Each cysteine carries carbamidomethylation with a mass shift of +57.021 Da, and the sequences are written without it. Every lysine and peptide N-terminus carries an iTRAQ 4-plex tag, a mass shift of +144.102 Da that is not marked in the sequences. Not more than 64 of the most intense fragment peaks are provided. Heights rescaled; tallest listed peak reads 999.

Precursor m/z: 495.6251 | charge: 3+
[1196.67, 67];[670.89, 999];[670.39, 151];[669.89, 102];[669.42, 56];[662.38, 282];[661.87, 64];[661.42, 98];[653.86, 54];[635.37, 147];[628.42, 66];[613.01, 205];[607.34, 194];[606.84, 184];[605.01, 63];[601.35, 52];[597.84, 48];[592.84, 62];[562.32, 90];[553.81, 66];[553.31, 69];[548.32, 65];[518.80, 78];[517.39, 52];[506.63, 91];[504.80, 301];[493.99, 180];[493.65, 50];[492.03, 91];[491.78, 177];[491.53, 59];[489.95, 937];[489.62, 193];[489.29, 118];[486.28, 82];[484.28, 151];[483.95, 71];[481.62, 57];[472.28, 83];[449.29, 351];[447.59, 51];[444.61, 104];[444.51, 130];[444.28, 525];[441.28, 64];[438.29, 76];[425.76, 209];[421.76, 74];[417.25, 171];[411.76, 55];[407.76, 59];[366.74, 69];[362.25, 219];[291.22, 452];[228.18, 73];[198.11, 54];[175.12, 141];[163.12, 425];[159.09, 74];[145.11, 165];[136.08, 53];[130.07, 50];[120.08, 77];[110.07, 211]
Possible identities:
1) RKYNWSAK (prob. 0.90)
Mods: only the fixed ones; Chemical formula: C60[13C]9H109N18[15N]3O15; Precursor mass error: -6.1 ppm; Backbone bonds with an ion: 5 of 7; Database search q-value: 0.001; Source protein: Large ribosomal subunit protein eL37 (RPL37, P61927); Protein positions: 45-52; Organism: Homo sapiens; Neutral mass: 1483.853 Da
Fragment matches:
[1196.67, 67] "unknown";[670.89, 999] "unknown";[670.39, 151] "unknown";[669.89, 102] "unknown";[669.42, 56] "unknown";[662.38, 282] "unknown";[661.87, 64] "unknown";[661.42, 98] "unknown";[653.86, 54] "unknown";[635.37, 147] "y4";[628.42, 66] "unknown";[613.01, 205] "unknown";[607.34, 194] "unknown";[606.84, 184] "unknown";[605.01, 63] "unknown";[601.35, 52] "unknown";[597.84, 48] "b7 2+";[592.84, 62] "y7 2+";[562.32, 90] "b6 2+";[553.81, 66] "b6-NH3 2+";[553.31, 69] "b6-H2O 2+";[548.32, 65] "unknown";[518.80, 78] "b5 2+";[517.39, 52] "unknown";[506.63, 91] "unknown";[504.80, 301] "unknown";[493.99, 180] "unknown";[493.65, 50] "unknown";[492.03, 91] "unknown";[491.78, 177] "unknown";[491.53, 59] "unknown";[489.95, 937] "precursor-NH3 3+";[489.62, 193] "precursor-H2O 3+";[489.29, 118] "unknown";[486.28, 82] "unknown";[484.28, 151] "unknown";[483.95, 71] "unknown";[481.62, 57] "unknown";[472.28, 83] "unknown";[449.29, 351] "y3";[447.59, 51] "unknown";[444.61, 104] "unknown";[444.51, 130] "unknown";[444.28, 525] "unknown";[441.28, 64] "unknown";[438.29, 76] "unknown";[425.76, 209] "b4 2+";[421.76, 74] "unknown";[417.25, 171] "b4-NH3 2+";[411.76, 55] "unknown";[407.76, 59] "unknown";[366.74, 69] "unknown";[362.25, 219] "y2";[291.22, 452] "y1";[228.18, 73] "unknown";[198.11, 54] "unknown";[175.12, 141] "unknown";[163.12, 425] "unknown";[159.09, 74] "immonium W";[145.11, 165] "unknown";[136.08, 53] "immonium Y";[130.07, 50] "unknown";[120.08, 77] "unknown";[110.07, 211] "unknown"

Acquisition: Derived from Homo sapiens. The sample: strain: HCT116; material: cells; health: colorectal cancer; itraq mix: metastatic clone (116, 117) vs non-metastatic parent clone (114, 115). The digestion used trypsin. Acquisition instrument: LTQ Orbitrap Velos.